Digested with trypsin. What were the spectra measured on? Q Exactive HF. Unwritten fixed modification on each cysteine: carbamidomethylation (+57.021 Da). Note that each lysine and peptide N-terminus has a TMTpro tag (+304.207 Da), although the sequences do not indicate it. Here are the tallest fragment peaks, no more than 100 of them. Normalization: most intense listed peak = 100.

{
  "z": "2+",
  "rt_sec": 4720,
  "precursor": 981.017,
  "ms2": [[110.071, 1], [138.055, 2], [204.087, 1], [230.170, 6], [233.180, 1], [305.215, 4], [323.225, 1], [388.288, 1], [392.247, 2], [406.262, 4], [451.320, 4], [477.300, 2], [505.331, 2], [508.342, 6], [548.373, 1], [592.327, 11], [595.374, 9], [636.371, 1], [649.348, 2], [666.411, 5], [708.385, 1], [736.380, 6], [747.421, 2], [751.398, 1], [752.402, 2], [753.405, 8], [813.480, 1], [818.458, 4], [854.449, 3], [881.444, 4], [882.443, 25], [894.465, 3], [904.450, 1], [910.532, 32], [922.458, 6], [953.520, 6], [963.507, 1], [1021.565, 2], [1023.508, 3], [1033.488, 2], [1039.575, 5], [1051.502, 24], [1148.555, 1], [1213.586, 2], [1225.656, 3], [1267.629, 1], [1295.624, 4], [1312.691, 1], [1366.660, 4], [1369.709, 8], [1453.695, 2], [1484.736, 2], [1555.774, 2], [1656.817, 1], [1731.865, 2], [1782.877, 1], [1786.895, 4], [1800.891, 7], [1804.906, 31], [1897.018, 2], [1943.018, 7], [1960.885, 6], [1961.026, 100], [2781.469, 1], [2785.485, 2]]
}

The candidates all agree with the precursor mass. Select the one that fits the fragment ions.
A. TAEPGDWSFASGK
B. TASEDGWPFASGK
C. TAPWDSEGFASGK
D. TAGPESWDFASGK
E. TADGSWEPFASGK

Result: E, TADGSWEPFASGK. Ion matches (b and y): 13 for A, 15 for B, 13 for C, 13 for D and 23 for E.

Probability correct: 0.99
Fragment assignments: 305.215 is cleaved tag, 406.262 is b1, 451.320 is y1, 477.300 is b2, 508.342 is y2, 592.327 is b3, 595.374 is y3, 649.348 is b4, 666.411 is y4, 708.385 is a5, 736.380 is b5, 813.480 is y5, 894.465 is a6, 904.450 is b6-H2O, 910.532 is y6, 922.458 is b6, 1021.565 is y7-H2O, 1023.508 is a7, 1033.488 is b7-H2O, 1039.575 is y7, 1051.502 is b7, 1148.555 is b8, 1225.656 is y8, 1267.629 is a9, 1295.624 is b9, 1312.691 is y9, 1366.660 is b10, 1369.709 is y10, 1453.695 is b11, 1484.736 is y11, 1555.774 is y12, 1961.026 is prec